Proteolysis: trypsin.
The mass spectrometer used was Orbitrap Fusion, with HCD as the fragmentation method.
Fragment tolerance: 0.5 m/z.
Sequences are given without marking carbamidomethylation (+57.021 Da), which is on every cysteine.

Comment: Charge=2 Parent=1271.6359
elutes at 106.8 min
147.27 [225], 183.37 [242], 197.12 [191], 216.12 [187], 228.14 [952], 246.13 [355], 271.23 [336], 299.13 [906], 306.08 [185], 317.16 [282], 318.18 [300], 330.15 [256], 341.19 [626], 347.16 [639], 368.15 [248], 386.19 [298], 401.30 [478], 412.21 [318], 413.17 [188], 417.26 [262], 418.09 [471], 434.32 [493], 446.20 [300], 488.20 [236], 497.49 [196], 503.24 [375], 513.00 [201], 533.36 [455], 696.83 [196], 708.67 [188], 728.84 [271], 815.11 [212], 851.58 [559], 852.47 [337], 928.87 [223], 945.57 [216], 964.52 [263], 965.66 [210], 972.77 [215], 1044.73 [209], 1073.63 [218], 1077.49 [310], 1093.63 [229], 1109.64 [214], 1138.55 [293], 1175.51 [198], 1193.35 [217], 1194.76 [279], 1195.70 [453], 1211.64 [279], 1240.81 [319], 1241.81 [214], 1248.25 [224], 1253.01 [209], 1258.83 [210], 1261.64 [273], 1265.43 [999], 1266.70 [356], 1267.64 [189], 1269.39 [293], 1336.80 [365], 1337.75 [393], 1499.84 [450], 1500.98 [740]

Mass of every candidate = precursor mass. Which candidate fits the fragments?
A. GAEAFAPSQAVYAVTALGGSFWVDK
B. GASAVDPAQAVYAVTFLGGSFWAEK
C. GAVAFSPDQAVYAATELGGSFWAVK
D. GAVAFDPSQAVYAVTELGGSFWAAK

Candidate C, GAVAFSPDQAVYAATELGGSFWAVK. For the b and y ions, the match counts are 1 for A, 6 for B, 15 for C and 7 for D.

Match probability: 0.99
Ions assigned:
ion	m/z
y1	147.27
b3	228.14
y2	246.13
b4	299.13
y3	317.16
b5	446.20
y4	503.24
b6	533.36
y8	851.58
y8 M+1	852.47
y9	964.52
y10	1093.63
y11	1194.76
y12	1265.43
y13	1336.80
y14	1499.84